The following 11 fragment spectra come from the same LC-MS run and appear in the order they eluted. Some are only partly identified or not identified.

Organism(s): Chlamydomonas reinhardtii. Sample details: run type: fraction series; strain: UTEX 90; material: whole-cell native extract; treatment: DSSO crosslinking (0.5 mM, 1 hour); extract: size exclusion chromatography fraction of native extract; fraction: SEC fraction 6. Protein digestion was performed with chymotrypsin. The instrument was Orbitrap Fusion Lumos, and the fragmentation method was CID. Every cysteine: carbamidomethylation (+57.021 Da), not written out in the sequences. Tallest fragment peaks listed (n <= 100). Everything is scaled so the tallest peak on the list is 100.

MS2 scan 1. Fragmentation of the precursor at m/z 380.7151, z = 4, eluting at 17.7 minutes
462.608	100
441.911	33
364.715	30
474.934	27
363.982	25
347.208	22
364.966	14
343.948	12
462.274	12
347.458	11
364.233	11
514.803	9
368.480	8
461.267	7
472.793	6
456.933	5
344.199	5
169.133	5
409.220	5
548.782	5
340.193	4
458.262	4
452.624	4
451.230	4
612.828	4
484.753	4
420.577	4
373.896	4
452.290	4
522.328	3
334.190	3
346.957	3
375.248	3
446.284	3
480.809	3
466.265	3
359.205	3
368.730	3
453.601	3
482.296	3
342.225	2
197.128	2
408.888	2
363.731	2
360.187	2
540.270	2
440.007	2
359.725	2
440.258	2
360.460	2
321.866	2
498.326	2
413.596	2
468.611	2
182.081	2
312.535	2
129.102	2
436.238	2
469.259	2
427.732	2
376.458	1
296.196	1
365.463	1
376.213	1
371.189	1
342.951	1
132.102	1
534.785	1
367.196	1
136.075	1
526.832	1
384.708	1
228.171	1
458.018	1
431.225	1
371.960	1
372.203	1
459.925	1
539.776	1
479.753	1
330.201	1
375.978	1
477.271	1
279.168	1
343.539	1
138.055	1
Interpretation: PVVKQNLM(+15.99)GKSRF [99%]
What each peak is:
* 441.911 = y11 3+
* 364.715 = precursor-CH4SO 4+
* 474.934 = y12 3+
* 364.966 = precursor-CH4SO 4+ 13C
* 169.133 = a2
* 409.220 = y3
* 548.782 = y9 2+
* 612.828 = y10 2+
* 484.753 = y8 2+
* 197.128 = b2
* 408.888 = y10 3+
* 540.270 = y9-NH3 2+
* 427.732 = y7 2+
* 376.458 = precursor-NH3 4+
* 296.196 = b3
* 376.213 = precursor-H2O 4+
* 371.189 = y6 2+
* 539.776 = y9-H2O 2+

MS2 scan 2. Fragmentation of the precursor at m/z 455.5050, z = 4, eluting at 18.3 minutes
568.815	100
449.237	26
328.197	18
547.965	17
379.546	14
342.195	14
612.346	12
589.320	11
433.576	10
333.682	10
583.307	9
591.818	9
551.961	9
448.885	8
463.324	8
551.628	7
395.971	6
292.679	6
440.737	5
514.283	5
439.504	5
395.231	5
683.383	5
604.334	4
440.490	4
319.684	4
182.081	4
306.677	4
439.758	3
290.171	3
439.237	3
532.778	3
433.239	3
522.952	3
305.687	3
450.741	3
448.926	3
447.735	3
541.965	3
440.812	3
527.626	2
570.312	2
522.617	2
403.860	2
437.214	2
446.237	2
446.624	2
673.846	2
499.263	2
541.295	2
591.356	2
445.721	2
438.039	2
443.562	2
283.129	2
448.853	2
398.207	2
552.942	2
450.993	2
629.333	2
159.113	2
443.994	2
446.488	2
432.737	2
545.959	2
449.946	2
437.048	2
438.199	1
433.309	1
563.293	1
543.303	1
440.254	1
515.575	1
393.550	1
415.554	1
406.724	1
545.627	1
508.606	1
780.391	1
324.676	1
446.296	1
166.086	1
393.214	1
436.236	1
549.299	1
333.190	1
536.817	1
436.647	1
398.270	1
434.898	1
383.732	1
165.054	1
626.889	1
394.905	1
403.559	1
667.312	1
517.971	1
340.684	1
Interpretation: LRDNLAPVKSKM(+15.99)QRF [90%]
What each peak is:
* 568.815 = y9 2+
* 379.546 = y9 3+
* 342.195 = b6 2+
* 612.346 = b5
* 333.682 = b6-NH3 2+
* 439.504 = precursor-CH4SO 4+
* 683.383 = b6
* 604.334 = y10 2+
* 306.677 = b5 2+
* 439.758 = precursor-CH4SO 4+ 13C
* 499.263 = b4
* 440.254 = b8 2+
* 166.086 = y1
* 333.190 = b6-H2O 2+
* 536.817 = y9-CH4SO 2+

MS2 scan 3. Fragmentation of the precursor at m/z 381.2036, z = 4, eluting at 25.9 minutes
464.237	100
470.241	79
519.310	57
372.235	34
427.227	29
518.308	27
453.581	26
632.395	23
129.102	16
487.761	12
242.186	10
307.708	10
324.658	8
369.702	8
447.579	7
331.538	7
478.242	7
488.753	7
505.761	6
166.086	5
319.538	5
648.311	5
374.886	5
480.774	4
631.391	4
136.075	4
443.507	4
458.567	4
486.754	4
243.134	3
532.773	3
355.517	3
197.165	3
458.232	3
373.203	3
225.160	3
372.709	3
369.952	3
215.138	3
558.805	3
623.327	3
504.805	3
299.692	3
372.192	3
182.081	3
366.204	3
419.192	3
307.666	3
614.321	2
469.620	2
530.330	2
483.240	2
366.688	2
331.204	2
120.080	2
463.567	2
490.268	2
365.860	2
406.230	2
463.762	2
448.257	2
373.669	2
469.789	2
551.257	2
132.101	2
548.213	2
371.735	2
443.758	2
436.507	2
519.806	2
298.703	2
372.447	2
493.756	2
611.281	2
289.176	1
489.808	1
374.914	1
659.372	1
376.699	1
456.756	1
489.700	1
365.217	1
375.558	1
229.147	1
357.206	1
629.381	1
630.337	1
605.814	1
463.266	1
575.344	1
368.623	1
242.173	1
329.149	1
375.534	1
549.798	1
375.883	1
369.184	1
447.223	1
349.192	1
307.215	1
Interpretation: IESKVKPEWKDY [95%]
What each peak is:
* 470.241 = y11 3+
* 427.227 = y10 3+
* 447.579 = b11 3+
* 136.075 = imm. Y
* 243.134 = b2
* 532.773 = y8 2+
* 355.517 = y8 3+
* 215.138 = a2
* 182.081 = y1
* 419.192 = y6 2+
* 483.240 = y7 2+
* 611.281 = y4
* 376.699 = precursor-H2O 4+
* 229.147 = b6 3+

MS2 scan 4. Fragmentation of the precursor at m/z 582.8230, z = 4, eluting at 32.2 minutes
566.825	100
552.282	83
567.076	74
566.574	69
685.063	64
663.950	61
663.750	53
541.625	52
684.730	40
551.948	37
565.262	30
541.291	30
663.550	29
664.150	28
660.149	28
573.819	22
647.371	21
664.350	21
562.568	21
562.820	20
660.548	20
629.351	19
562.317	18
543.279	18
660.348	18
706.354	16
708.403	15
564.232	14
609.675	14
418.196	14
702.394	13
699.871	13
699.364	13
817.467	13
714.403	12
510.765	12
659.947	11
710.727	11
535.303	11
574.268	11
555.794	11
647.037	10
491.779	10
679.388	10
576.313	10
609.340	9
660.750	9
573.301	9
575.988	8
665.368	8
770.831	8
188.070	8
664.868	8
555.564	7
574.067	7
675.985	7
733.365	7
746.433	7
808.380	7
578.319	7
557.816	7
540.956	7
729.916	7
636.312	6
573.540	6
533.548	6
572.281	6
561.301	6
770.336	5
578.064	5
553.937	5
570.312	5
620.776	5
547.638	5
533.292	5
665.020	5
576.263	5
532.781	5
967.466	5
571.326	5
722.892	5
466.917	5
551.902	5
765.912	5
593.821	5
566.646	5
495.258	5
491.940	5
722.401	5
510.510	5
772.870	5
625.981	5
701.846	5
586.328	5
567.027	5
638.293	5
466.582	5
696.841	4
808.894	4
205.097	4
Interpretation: M(+15.99)QLIKQTRGNPNIASRVKAW with an M+1 precursor [75%]
What each peak is:
* 566.825 = precursor-CH4SO 4+ 13C
* 567.076 = precursor-CH4SO 4+ 13C2
* 566.574 = precursor-CH4SO 4+
* 685.063 = b18 3+ 13C
* 684.730 = b18 3+
* 647.371 = y17 3+ 13C
* 562.820 = y10-NH3 2+
* 562.317 = y10-H2O 2+
* 708.403 = b19 3+
* 609.675 = y16 3+ 13C
* 699.871 = b12 2+ 13C
* 699.364 = b12 2+
* 817.467 = y7
* 647.037 = y17 3+
* 609.340 = y16 3+
* 746.433 = y6
* 578.319 = precursor-NH3 4+
* 578.064 = precursor-H2O 4+
* 571.326 = y10 2+
* 466.917 = b12 3+ 13C
* 593.821 = b10 2+
* 566.646 = y15 3+
* 466.582 = b12 3+
* 205.097 = y1

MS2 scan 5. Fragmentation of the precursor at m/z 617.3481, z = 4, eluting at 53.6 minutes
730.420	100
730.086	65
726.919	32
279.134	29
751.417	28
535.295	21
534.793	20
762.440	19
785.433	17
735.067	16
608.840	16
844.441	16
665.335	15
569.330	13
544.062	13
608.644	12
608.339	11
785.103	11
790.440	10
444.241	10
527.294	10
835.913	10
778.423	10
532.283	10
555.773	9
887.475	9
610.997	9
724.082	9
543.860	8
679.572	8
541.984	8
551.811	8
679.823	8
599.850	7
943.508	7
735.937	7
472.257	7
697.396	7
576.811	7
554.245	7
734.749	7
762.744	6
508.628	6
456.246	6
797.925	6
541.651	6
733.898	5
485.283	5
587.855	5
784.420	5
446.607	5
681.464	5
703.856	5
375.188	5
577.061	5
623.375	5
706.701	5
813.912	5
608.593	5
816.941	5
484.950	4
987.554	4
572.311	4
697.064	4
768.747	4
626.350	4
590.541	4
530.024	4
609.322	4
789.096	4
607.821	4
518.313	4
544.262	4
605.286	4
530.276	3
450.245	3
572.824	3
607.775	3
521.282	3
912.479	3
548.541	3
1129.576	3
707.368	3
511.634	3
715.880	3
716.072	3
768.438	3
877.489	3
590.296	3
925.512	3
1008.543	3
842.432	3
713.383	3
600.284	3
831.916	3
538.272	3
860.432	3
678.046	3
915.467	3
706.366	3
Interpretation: ITSAKEVDVAN(+0.98)GARKAIIIHVPY [85%]
What each peak is:
* 730.420 = b21 3+ 13C
* 730.086 = b21 3+
* 726.919 = y13 2+
* 279.134 = y2
* 751.417 = y21 3+
* 762.440 = y14 2+
* 785.433 = y22 3+ 13C
* 844.441 = b8
* 785.103 = y22 3+
* 541.984 = y15 3+ 13C
* 943.508 = b9
* 472.257 = b9 2+
* 697.396 = b20 3+ 13C
* 508.628 = y14 3+
* 797.925 = b16-H2O 2+
* 541.651 = y15 3+
* 485.283 = y13 3+ 13C
* 446.607 = y12 3+
* 484.950 = y13 3+
* 697.064 = b20 3+
* 1129.576 = b11
* 707.368 = b14 2+

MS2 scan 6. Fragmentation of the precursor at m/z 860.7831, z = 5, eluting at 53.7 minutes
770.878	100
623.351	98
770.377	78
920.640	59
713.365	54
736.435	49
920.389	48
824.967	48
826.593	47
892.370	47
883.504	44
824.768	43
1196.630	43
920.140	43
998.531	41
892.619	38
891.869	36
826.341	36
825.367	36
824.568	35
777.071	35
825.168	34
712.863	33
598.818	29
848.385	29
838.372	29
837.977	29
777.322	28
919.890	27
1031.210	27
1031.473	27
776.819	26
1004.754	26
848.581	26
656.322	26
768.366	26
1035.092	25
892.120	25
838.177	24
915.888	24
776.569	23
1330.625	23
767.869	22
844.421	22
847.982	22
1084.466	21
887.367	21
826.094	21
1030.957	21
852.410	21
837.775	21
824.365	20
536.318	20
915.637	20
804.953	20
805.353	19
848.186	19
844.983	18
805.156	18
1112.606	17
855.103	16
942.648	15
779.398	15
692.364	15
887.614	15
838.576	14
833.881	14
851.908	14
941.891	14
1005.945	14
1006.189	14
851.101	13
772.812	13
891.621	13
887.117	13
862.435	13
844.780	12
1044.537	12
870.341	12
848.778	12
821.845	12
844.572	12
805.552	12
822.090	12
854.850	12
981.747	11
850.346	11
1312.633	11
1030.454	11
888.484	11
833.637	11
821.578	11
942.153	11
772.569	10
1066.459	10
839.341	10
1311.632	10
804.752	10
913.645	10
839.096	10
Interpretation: DGCKASQM(+15.99)ASAPRTEDCVGCKRCETACPTDFLSVRVY with an M+1 precursor [60%]
What each peak is:
* 623.351 = y5
* 736.435 = y6
* 883.504 = y7
* 1196.630 = y10
* 998.531 = y8
* 598.818 = y10 2+
* 1035.092 = b27 3+
* 536.318 = y4
* 981.747 = b26 3+

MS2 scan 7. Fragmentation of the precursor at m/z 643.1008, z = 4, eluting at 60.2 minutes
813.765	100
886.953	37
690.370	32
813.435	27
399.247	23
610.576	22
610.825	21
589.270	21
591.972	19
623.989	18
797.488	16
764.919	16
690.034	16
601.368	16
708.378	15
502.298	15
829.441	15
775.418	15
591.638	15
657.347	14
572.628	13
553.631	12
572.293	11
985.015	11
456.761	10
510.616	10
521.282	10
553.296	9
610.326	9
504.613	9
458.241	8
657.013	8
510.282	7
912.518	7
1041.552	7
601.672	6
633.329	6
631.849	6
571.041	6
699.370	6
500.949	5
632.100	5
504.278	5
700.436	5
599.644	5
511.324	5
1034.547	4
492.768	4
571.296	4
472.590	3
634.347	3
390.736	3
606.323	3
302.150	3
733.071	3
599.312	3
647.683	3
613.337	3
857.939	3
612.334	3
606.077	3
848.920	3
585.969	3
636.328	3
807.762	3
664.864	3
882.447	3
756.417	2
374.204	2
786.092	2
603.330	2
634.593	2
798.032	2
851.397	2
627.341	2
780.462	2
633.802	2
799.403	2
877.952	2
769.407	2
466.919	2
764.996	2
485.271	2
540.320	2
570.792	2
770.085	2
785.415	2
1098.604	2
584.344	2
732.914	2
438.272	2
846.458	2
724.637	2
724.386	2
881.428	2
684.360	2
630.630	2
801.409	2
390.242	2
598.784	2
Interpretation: SGGGKTDITKVGLNSIEDPVVKQNL [90%]
What each peak is:
* 886.953 = b18 2+
* 690.370 = b21 3+ 13C
* 813.435 = b24 3+
* 399.247 = y7 2+
* 591.972 = b18 3+ 13C
* 623.989 = b19 3+
* 797.488 = y7
* 764.919 = b16 2+
* 690.034 = b21 3+
* 601.368 = y5
* 708.378 = b15 2+
* 502.298 = y4
* 829.441 = b17 2+
* 775.418 = b23 3+
* 591.638 = b18 3+
* 657.347 = b20 3+ 13C
* 553.631 = b17 3+ 13C
* 985.015 = b20 2+
* 456.761 = y8 2+
* 510.616 = b16 3+ 13C
* 521.282 = y9 2+
* 553.296 = b17 3+
* 657.013 = b20 3+
* 510.282 = b16 3+
* 912.518 = y8
* 1041.552 = y9
* 699.370 = b15-H2O 2+
* 700.436 = y6
* 1034.547 = b21 2+
* 472.590 = b15 3+
* 390.736 = y7-NH3 2+
* 612.334 = y11-H2O 2+
* 664.864 = b14 2+
* 374.204 = y3
* 780.462 = y7-NH3
* 877.952 = b18-H2O 2+
* 485.271 = y4-NH3
* 1098.604 = b22 2+
* 584.344 = y5-NH3

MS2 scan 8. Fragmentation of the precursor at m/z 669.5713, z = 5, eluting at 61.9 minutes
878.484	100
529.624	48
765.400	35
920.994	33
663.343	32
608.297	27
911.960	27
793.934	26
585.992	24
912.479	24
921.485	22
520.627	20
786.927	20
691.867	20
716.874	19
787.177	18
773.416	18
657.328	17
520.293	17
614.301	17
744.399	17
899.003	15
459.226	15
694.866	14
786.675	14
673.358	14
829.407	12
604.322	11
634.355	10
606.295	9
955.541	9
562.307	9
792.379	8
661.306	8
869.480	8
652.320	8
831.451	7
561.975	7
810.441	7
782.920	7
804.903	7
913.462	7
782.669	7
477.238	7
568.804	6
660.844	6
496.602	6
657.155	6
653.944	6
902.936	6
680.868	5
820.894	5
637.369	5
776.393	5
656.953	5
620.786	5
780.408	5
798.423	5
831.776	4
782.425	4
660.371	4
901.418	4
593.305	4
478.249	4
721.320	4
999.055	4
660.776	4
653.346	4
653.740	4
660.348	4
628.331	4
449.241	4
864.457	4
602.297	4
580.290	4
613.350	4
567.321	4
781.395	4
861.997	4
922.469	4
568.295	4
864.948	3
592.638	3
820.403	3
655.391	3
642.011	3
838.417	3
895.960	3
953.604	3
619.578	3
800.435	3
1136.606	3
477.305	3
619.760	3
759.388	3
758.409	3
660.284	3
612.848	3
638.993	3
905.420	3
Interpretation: VVGPVPGKKYSEM(+15.99)VVPILSPDPAKNKNVSYL with an M+2 precursor [85%]
What each peak is:
* 878.484 = y16 2+
* 529.624 = b15 3+
* 793.934 = b15 2+
* 585.992 = y16 3+
* 716.874 = y13 2+
* 773.416 = y14 2+
* 744.399 = b14 2+
* 899.003 = b17 2+
* 694.866 = b13 2+
* 673.358 = y12 2+
* 955.541 = b18 2+
* 562.307 = b16 3+ 13C
* 869.480 = y16-H2O 2+
* 561.975 = b16 3+
* 496.602 = b14 3+
* 637.369 = b18 3+
* 478.249 = y13 3+
* 999.055 = b19 2+
* 449.241 = y12 3+
* 567.321 = y10 2+

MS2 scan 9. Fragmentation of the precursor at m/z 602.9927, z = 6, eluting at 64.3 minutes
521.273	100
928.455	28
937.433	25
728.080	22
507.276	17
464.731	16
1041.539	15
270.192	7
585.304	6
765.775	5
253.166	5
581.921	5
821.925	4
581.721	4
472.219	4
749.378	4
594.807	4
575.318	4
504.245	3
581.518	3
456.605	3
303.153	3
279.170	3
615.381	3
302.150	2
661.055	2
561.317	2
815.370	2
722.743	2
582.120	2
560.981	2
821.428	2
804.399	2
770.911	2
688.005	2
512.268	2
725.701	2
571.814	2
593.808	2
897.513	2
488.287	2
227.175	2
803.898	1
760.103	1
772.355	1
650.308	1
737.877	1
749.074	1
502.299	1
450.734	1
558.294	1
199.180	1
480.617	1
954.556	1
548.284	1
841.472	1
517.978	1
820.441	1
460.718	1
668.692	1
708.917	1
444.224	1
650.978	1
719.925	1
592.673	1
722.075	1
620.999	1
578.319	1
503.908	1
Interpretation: TKIKEKQIANNVAIIIGQQEEM(+15.99)NAVRECQKL [35%]
What each peak is:
* 749.378 = y19 3+
* 456.605 = b12 3+
* 688.005 = y17 3+
* 725.701 = y18 3+
* 650.308 = y16 3+
* 548.284 = y4
* 517.978 = b14 3+
* 719.925 = b13 2+

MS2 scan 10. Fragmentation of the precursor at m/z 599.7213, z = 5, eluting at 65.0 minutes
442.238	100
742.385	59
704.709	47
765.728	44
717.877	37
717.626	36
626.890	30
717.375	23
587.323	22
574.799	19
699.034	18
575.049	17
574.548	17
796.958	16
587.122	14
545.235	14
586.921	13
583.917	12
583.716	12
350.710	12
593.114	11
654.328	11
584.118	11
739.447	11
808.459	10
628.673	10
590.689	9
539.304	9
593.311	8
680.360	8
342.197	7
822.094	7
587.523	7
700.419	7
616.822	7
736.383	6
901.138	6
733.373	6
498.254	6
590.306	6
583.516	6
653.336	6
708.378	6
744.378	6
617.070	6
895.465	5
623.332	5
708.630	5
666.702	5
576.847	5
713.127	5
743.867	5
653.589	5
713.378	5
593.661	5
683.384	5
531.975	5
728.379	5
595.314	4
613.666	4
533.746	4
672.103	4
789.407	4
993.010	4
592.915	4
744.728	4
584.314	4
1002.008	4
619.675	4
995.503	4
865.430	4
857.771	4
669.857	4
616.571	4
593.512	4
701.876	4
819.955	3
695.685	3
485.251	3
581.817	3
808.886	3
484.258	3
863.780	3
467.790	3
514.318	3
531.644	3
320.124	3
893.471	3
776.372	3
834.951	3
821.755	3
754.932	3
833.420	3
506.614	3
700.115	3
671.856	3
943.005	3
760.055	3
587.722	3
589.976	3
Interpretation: KAGKFPAPINKNLEEM(+15.99)VLDTKCSIKF [75%]
What each peak is:
* 442.238 = y7 2+
* 704.709 = b19 3+
* 765.728 = y19 3+
* 587.323 = precursor-CH4SO 5+ 13C2
* 587.122 = precursor-CH4SO 5+ 13C
* 586.921 = precursor-CH4SO 5+
* 350.710 = b7 2+
* 654.328 = y5
* 628.673 = b17 3+
* 822.094 = y21 3+ 13C
* 587.523 = precursor-CH4SO 5+ 13C3
* 700.419 = b7
* 901.138 = b24 3+
* 733.373 = y18 3+
* 576.847 = b11 2+
* 743.867 = y12 2+
* 683.384 = b7-NH3
* 789.407 = y20 3+
* 695.685 = y17 3+
* 514.318 = b5-H2O
* 821.755 = y21 3+
* 754.932 = b14 2+

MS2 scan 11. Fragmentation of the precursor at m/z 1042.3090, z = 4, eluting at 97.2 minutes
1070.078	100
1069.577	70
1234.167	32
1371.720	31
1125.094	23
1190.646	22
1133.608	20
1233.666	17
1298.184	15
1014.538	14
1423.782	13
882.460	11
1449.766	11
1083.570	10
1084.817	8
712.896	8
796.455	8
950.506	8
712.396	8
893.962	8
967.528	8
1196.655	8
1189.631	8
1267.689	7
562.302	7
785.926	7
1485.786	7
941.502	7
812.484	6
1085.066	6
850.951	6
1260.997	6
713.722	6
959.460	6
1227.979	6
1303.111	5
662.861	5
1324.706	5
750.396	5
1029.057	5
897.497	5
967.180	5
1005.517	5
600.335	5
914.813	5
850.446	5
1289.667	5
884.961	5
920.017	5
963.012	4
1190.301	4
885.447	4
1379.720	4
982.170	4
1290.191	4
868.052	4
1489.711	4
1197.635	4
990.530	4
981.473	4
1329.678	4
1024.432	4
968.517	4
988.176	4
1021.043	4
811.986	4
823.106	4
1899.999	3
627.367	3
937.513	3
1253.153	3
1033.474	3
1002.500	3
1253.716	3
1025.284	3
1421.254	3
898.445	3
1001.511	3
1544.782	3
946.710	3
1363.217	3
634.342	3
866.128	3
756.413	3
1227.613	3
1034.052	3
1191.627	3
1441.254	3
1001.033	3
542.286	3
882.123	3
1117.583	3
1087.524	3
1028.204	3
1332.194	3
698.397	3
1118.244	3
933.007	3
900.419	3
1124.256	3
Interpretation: SVAKVDPVTGEIAGVFESIQPSDTDLGAKPPKDIKVTGLW with an M+1 precursor [90%]
What each peak is:
* 1070.078 = y20 2+ 13C
* 1069.577 = y20 2+
* 1234.167 = y23 2+ 13C
* 1371.720 = y25 2+
* 1125.094 = y21-NH3 2+
* 1133.608 = y21 2+
* 1233.666 = y23 2+
* 1298.184 = y24 2+
* 1014.538 = b20 2+
* 1423.782 = b15
* 1449.766 = y27 2+
* 1083.570 = b11
* 712.896 = b15 2+ 13C
* 796.455 = b8
* 950.506 = b19 2+
* 712.396 = b15 2+
* 893.962 = b18 2+
* 1196.655 = b12
* 1267.689 = b13
* 785.926 = b16 2+
* 941.502 = b19-H2O 2+
* 812.484 = y15 2+ 13C
* 850.951 = b17 2+ 13C
* 662.861 = b14 2+
* 1324.706 = b14
* 897.497 = b9
* 1005.517 = b20-H2O 2+
* 600.335 = b6
* 914.813 = y25 3+
* 850.446 = b17 2+
* 1289.667 = y24-NH3 2+
* 884.961 = b18-H2O 2+
* 920.017 = y17 2+
* 885.447 = b18-NH3 2+
* 1197.635 = b35 3+
* 990.530 = y28 3+
* 968.517 = y18-H2O 2+
* 1021.043 = y19 2+
* 811.986 = y15 2+
* 1899.999 = b19
* 627.367 = y11 2+
* 1253.716 = y11
* 1421.254 = y26 2+
* 1544.782 = b31-H2O 2+
* 1363.217 = y25-NH3 2+
* 634.342 = b13 2+
* 1441.254 = y27-NH3 2+
* 542.286 = b11 2+
* 1028.204 = y29 3+